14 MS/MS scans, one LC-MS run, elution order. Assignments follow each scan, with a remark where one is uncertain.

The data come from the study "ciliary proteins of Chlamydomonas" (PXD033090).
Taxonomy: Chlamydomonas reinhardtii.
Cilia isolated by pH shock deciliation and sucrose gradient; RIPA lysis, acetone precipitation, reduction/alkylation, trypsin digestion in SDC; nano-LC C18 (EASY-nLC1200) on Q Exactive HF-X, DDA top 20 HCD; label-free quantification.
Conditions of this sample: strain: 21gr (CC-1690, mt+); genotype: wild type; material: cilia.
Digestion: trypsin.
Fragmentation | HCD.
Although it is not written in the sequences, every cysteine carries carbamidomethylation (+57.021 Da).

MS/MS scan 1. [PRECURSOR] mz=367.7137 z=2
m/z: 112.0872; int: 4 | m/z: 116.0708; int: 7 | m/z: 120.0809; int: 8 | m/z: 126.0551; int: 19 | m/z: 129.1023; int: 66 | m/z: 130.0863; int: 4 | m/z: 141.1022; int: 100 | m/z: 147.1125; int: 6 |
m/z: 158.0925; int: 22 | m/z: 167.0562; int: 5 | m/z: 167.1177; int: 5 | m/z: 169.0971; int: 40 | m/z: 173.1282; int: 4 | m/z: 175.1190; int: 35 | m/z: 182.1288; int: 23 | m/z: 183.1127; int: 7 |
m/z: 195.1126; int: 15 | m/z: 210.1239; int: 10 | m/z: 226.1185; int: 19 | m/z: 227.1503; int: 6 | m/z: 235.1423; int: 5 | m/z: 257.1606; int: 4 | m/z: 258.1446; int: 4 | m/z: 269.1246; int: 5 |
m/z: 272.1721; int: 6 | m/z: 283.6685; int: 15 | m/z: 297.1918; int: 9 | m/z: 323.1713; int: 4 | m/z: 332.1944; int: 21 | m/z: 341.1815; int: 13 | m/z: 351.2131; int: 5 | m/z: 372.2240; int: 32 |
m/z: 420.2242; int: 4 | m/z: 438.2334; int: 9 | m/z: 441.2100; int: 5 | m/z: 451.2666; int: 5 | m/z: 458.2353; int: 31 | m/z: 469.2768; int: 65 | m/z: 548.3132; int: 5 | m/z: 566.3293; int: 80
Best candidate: APPPPQK
Conf.: firm
Matched peaks: 147.1125 (y1), 372.2240 (y3), 469.2768 (y4), 235.1423 (y4++), 566.3293 (y5), 283.6685 (y5++), 332.1944 (y6++), 169.0971 (b2), 129.1023 (y1-H2O), 130.0863 (y1-NH3), 257.1606 (y2-H2O), 258.1446 (y2-NH3), 451.2666 (y4-H2O), 141.1022 (a2), 167.1177 (int. PP-CO), 195.1126 (int. PP), 226.1185 (int. PQ), 323.1713 (int. PPQ), 420.2242 (int. PPPQ)

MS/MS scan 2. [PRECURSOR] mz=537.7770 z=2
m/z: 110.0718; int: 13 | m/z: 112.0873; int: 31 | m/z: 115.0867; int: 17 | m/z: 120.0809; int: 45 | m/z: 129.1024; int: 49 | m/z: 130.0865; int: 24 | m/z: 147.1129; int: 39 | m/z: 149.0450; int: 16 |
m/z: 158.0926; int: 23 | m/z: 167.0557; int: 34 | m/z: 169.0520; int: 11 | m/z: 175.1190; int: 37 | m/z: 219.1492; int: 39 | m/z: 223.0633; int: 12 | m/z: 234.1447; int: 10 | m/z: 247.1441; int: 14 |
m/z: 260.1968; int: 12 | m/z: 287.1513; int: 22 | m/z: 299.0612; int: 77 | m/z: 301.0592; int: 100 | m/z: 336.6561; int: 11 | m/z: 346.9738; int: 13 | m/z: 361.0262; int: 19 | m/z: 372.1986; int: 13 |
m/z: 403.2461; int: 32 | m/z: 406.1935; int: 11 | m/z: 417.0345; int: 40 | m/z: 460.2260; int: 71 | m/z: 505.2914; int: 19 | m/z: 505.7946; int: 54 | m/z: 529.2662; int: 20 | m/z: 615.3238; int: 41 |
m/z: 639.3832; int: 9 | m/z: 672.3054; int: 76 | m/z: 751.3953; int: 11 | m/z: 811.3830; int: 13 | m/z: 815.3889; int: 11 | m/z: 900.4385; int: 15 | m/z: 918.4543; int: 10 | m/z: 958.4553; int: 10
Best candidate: VFRPDGNGGR
Conf.: good
Matched peaks: 175.1190 (y1), 460.2260 (y5), 672.3054 (y7), 336.6561 (y7++), 247.1441 (b2), 403.2461 (b3), 615.3238 (b5), 900.4385 (b9), 158.0926 (y1-NH3), 811.3830 (y8-NH3), 406.1935 (y8-NH3++), 958.4553 (y9-NH3), 219.1492 (a2), 529.2662 (parent-NH3++), 112.0873 (R-NH3 immonium), 120.0809 (F immonium)

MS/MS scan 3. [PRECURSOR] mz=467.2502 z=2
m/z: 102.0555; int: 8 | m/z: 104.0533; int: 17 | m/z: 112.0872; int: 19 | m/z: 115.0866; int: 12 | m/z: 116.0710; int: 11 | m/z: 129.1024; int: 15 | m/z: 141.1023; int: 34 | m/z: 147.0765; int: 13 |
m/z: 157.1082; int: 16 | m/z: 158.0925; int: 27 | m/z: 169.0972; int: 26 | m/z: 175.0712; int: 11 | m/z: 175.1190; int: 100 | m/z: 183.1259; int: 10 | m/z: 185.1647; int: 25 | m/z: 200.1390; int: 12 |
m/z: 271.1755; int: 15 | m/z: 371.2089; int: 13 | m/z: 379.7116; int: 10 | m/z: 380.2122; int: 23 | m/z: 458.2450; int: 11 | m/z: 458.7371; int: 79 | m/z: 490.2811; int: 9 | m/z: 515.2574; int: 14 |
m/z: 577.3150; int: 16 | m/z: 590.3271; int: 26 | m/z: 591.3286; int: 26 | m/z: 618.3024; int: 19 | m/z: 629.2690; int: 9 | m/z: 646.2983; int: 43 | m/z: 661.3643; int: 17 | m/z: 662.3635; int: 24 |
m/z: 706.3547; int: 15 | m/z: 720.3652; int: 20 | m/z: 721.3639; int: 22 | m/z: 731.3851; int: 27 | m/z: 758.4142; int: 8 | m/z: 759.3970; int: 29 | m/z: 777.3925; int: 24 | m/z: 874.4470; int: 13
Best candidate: RAEASMLR
Conf.: firm
Matched peaks: 175.1190 (y1), 577.3150 (y5), 706.3547 (y6), 777.3925 (y7), 515.2574 (b5), 646.2983 (b6), 157.1082 (y1-H2O), 158.0925 (y1-NH3), 271.1755 (y2-NH3), 629.2690 (b6-NH3), 618.3024 (a6), 458.2450 (parent-H2O++), 458.7371 (parent-NH3++), 102.0555 (E immonium), 104.0533 (M immonium), 112.0872 (R-NH3 immonium)

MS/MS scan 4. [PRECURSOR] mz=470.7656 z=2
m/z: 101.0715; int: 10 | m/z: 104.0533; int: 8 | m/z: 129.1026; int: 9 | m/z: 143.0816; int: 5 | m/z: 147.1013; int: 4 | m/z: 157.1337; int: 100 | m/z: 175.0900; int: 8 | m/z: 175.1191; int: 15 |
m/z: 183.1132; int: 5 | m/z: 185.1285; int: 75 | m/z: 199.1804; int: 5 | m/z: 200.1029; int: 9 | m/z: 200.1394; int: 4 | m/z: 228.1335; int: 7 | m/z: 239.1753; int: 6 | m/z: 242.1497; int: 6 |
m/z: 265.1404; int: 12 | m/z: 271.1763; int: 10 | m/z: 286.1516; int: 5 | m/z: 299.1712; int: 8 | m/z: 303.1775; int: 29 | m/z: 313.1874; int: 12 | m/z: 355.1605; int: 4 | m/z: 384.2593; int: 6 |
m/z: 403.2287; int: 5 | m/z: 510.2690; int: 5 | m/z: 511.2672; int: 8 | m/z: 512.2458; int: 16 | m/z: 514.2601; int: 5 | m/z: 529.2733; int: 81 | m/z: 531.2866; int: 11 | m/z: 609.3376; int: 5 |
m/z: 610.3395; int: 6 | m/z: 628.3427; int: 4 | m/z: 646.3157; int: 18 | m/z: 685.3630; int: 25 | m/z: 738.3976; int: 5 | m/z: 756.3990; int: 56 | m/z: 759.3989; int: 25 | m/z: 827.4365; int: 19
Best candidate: LAAGVPEQR
Conf.: firm
Matched peaks: 175.1191 (y1), 303.1775 (y2), 529.2733 (y4), 265.1404 (y4++), 628.3427 (y5), 685.3630 (y6), 756.3990 (y7), 827.4365 (y8), 185.1285 (b2), 313.1874 (b4), 286.1516 (y2-NH3), 511.2672 (y4-H2O), 512.2458 (y4-NH3), 157.1337 (a2), 143.0816 (int. AA), 200.1029 (int. AAG), 228.1335 (int. AGV), 299.1712 (int. AAGV), 355.1605 (int. PEQ), 101.0715 (Q immonium)

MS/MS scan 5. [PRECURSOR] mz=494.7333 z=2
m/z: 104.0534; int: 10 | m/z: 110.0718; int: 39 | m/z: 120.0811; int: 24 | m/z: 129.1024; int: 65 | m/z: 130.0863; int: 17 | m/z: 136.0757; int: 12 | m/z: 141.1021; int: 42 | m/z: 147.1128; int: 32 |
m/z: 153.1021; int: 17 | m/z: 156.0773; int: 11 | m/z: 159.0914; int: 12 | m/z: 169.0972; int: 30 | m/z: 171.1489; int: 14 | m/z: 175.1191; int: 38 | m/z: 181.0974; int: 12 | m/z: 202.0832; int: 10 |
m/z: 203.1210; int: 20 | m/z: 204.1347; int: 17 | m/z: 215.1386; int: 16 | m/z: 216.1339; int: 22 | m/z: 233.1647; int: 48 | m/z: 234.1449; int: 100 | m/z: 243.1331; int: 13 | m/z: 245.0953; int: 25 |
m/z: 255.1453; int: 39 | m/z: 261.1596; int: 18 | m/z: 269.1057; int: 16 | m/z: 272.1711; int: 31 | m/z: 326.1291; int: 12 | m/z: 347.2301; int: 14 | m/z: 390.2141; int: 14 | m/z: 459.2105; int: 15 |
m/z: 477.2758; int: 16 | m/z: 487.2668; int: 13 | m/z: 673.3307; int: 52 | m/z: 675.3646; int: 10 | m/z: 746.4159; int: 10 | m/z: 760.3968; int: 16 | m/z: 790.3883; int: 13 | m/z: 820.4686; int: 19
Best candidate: APM[Oxidation]PGEWGK
Conf.: firm
Matched peaks: 147.1128 (y1), 204.1347 (y2), 390.2141 (y3), 673.3307 (y6), 459.2105 (y8++), 169.0972 (b2), 129.1024 (y1-H2O), 130.0863 (y1-NH3), 141.1021 (a2), 104.0534 (M immonium), 159.0914 (W immonium)

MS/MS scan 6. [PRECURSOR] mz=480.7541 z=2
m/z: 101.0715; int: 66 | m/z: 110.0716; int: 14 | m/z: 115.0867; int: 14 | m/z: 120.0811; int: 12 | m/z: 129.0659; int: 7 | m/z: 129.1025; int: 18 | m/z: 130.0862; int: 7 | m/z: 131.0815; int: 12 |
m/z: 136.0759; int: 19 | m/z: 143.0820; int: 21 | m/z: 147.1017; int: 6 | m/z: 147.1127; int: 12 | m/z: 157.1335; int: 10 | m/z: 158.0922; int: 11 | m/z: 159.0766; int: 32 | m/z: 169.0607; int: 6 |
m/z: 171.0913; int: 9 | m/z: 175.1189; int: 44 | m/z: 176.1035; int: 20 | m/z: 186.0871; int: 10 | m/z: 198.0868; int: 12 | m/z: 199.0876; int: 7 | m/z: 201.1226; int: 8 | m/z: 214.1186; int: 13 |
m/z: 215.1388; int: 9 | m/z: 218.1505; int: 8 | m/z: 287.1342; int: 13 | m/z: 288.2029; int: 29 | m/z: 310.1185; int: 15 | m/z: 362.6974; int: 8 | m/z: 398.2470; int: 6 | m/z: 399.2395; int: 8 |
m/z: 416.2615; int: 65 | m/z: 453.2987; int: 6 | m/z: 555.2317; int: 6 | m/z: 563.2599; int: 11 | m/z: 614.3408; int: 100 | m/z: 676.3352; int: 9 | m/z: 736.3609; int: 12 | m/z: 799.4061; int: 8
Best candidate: AAAALAGEMR
Conf.: good
Matched peaks: 175.1189 (y1), 563.2599 (y5), 676.3352 (y6), 143.0820 (b2), 214.1186 (b3), 158.0922 (y1-NH3), 115.0867 (a2)

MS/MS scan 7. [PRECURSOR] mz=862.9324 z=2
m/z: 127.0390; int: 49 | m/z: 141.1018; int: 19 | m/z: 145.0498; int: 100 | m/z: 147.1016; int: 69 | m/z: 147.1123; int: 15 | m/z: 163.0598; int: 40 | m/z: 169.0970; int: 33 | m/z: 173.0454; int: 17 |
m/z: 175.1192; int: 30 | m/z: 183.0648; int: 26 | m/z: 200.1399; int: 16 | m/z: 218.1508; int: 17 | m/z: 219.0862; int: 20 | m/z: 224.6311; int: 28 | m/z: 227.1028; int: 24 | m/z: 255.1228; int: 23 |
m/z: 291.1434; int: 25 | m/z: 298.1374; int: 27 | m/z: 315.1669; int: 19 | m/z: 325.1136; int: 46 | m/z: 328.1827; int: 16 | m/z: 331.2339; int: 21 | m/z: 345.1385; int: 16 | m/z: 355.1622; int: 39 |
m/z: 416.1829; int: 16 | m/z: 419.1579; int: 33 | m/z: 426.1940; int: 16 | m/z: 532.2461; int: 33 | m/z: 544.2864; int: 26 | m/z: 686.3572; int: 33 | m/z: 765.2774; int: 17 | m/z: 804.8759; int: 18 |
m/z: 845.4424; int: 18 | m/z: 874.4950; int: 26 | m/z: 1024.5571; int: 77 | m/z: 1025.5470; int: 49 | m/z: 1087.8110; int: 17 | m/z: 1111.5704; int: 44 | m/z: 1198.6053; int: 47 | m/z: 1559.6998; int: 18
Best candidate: APEQTSSPAAVAAGPAGSR
Conf.: firm
Matched peaks: 175.1192 (y1), 544.2864 (y6), 686.3572 (y8), 1024.5571 (y12), 1111.5704 (y13), 1198.6053 (y14), 169.0970 (b2), 298.1374 (b3), 426.1940 (b4), 141.1018 (a2), 355.1622 (int. PEQ)

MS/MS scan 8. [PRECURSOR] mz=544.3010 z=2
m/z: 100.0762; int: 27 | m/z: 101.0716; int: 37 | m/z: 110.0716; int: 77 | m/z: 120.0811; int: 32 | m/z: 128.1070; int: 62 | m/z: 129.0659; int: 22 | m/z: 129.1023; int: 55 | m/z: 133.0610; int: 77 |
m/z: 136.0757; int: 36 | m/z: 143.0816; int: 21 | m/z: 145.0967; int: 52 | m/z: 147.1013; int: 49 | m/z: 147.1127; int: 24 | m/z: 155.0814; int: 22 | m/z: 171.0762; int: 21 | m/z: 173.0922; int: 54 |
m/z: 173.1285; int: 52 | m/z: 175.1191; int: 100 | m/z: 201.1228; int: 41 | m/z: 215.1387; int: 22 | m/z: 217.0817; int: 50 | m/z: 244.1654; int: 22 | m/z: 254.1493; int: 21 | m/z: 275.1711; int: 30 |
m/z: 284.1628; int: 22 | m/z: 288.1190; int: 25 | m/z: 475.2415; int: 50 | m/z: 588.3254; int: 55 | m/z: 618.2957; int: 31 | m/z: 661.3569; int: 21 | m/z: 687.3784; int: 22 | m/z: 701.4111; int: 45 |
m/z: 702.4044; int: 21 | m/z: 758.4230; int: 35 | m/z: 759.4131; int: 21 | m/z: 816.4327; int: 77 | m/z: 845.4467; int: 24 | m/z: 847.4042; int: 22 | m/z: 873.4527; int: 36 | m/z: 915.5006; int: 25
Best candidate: ATVDIIYHR
Conf.: firm
Matched peaks: 175.1191 (y1), 475.2415 (y3), 588.3254 (y4), 701.4111 (y5), 816.4327 (y6), 915.5006 (y7), 173.0922 (b2), 155.0814 (b2-H2O), 254.1493 (b3-H2O), 145.0967 (a2), 244.1654 (a3), 173.1285 (int. TV-CO), 201.1228 (int. TV), 110.0716 (H immonium), 136.0757 (Y immonium)

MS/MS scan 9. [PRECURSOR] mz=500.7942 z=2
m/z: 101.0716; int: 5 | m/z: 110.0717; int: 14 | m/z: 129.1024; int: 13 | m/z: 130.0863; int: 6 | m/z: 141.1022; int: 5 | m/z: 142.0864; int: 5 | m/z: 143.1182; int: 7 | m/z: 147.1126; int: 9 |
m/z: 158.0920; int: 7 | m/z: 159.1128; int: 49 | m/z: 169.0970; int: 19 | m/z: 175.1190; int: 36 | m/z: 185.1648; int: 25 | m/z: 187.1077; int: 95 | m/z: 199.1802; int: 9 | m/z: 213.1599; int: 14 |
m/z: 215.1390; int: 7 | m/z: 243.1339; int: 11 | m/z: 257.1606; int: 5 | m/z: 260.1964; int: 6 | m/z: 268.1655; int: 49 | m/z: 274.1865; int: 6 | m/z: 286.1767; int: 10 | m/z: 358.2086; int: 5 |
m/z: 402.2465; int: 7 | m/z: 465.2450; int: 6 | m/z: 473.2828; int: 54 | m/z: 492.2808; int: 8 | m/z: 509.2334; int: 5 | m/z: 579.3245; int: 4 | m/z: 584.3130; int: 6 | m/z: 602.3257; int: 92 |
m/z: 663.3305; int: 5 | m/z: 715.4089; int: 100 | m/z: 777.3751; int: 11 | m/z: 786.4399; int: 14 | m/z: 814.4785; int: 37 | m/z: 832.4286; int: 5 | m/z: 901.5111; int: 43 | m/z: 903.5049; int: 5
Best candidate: VSVLEAQVR
Conf.: firm
Matched peaks: 175.1190 (y1), 274.1865 (y2), 402.2465 (y3), 473.2828 (y4), 602.3257 (y5), 715.4089 (y6), 358.2086 (y6++), 814.4785 (y7), 901.5111 (y8), 187.1077 (b2), 286.1767 (b3), 158.0920 (y1-NH3), 257.1606 (y2-NH3), 584.3130 (y5-H2O), 169.0970 (b2-H2O), 268.1655 (b3-H2O), 159.1128 (a2), 492.2808 (parent-NH3++), 185.1648 (int. VL-CO), 213.1599 (int. VL), 215.1390 (int. LE-CO), 243.1339 (int. LE), 101.0716 (Q immonium)

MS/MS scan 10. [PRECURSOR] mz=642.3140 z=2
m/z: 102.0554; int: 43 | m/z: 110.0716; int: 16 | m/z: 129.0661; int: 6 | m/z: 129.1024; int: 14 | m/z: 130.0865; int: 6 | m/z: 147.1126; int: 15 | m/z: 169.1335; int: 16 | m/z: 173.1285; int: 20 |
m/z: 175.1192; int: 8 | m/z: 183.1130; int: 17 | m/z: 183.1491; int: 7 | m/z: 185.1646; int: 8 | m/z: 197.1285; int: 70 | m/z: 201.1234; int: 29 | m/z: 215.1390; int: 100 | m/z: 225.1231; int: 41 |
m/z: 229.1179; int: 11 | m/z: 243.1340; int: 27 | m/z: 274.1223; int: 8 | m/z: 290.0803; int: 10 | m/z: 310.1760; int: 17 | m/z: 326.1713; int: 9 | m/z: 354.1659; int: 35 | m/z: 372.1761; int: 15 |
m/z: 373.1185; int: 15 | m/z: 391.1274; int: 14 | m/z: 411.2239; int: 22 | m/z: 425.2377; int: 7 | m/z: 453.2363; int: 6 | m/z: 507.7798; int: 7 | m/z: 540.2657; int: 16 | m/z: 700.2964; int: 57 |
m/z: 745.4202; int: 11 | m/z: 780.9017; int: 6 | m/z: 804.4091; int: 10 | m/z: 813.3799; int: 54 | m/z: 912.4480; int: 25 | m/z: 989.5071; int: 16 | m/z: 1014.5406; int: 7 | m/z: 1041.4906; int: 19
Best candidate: ELEVICETYK
Conf.: firm
Matched peaks: 147.1126 (y1), 310.1760 (y2), 411.2239 (y3), 540.2657 (y4), 700.2964 (y5), 813.3799 (y6), 912.4480 (y7), 1041.4906 (y8), 243.1340 (b2), 372.1761 (b3), 129.1024 (y1-H2O), 130.0865 (y1-NH3), 225.1231 (b2-H2O), 354.1659 (b3-H2O), 453.2363 (b4-H2O), 102.0554 (a1), 215.1390 (a2), 201.1234 (int. EV-CO), 229.1179 (int. EV), 274.1223 (int. IC), 290.0803 (int. CE), 373.1185 (int. CET-H2O), 391.1274 (int. CET)

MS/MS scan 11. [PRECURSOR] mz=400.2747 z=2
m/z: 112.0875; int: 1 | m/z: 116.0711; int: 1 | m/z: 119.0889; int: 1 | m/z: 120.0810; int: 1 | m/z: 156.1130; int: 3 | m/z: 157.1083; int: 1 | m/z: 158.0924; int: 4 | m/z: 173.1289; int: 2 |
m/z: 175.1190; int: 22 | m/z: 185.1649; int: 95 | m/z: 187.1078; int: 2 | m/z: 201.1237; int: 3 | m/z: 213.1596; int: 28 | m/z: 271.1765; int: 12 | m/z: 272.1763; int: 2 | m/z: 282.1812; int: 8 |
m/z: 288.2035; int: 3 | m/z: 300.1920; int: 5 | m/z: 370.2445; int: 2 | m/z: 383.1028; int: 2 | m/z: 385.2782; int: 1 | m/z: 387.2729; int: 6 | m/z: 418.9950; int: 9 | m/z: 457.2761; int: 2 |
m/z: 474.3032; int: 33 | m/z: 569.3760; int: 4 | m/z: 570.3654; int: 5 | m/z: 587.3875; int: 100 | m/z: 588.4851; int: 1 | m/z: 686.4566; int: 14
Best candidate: LVLSVLR
Conf.: firm
Matched peaks: 175.1190 (y1), 288.2035 (y2), 387.2729 (y3), 474.3032 (y4), 587.3875 (y5), 686.4566 (y6), 213.1596 (b2), 157.1083 (y1-H2O), 158.0924 (y1-NH3), 271.1765 (y2-NH3), 370.2445 (y3-NH3), 457.2761 (y4-NH3), 569.3760 (y5-H2O), 570.3654 (y5-NH3), 185.1649 (a2), 173.1289 (int. LS-CO), 187.1078 (int. SV), 201.1237 (int. LS), 282.1812 (int. VLS-H2O), 300.1920 (int. VLS), 112.0875 (R-NH3 immonium)

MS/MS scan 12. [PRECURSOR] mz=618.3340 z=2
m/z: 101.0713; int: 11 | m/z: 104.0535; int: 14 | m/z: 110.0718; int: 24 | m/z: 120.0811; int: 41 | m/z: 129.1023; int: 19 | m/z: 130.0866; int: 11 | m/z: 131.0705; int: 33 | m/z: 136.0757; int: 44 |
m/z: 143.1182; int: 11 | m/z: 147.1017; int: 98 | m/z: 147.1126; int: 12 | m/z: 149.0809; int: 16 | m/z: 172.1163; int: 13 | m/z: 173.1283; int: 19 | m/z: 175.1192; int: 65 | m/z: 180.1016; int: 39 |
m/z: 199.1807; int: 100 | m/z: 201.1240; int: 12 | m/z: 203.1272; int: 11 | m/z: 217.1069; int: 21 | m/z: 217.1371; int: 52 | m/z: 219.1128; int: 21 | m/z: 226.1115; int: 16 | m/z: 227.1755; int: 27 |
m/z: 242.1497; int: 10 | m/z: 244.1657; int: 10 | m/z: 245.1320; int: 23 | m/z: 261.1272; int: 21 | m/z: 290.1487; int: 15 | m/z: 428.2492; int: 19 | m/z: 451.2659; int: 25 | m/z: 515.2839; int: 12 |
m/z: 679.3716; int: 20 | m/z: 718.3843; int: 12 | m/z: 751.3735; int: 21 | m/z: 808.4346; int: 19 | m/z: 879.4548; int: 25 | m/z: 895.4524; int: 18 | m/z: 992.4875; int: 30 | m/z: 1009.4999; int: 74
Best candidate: LINSELDYIR
Conf.: firm
Matched peaks: 175.1192 (y1), 451.2659 (y3), 679.3716 (y5), 895.4524 (y7), 1009.4999 (y8), 227.1755 (b2), 428.2492 (b4), 199.1807 (a2), 136.0757 (Y immonium)

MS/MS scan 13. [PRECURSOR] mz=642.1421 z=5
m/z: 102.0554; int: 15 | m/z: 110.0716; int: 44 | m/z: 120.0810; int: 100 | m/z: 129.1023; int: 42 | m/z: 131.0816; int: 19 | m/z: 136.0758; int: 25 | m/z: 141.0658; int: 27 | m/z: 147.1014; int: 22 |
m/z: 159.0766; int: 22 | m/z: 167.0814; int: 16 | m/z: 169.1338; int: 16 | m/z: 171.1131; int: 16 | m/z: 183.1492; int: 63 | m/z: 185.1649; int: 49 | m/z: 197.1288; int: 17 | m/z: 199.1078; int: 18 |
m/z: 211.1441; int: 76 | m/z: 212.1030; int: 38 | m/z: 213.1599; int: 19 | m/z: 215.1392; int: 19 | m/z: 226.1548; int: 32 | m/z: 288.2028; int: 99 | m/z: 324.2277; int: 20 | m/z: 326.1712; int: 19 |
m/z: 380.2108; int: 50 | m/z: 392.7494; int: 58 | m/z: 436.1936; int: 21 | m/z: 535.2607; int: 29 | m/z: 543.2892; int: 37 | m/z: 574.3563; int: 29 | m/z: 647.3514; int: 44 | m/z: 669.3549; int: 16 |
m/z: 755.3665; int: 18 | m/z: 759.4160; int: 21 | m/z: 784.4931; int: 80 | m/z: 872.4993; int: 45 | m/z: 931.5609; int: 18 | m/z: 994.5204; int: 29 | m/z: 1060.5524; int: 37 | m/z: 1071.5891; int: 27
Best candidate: ASAPLLPSNHVPTITTYGHDYVPKPFDLR
Conf.: tentative
Matched peaks: 288.2028 (y2), 647.3514 (y5), 872.4993 (y7), 1060.5524 (y18++), 159.0766 (b2), 141.0658 (b2-H2O), 212.1030 (b3-H2O), 131.0816 (a2), 324.2277 (int. PLL), 436.1936 (int. PSNH), 535.2607 (int. PSNHV), 110.0716 (H immonium), 120.0810 (F immonium), 136.0758 (Y immonium)

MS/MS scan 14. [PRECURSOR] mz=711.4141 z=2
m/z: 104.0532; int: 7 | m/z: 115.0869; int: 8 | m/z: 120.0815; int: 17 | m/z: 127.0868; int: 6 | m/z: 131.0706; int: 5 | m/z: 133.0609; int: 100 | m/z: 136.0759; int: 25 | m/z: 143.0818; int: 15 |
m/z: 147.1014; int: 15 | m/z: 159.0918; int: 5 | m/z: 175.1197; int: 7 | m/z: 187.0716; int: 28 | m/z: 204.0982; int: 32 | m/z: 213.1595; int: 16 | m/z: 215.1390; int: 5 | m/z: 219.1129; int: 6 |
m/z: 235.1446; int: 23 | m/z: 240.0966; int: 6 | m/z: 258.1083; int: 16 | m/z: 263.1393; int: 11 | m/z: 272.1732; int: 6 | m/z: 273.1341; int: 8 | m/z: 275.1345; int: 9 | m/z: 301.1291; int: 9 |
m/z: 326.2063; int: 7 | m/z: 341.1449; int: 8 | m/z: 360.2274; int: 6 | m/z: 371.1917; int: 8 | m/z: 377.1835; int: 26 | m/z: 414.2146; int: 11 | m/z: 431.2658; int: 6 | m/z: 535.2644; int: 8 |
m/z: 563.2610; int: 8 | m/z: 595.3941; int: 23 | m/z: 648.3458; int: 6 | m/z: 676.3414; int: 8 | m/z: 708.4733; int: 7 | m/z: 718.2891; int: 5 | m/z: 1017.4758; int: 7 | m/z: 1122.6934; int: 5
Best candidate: AMPATELIPLLPR
Conf.: good
Matched peaks: 175.1197 (y1), 272.1732 (y2), 595.3941 (y5), 708.4733 (y6), 1122.6934 (y10), 104.0532 (M immonium)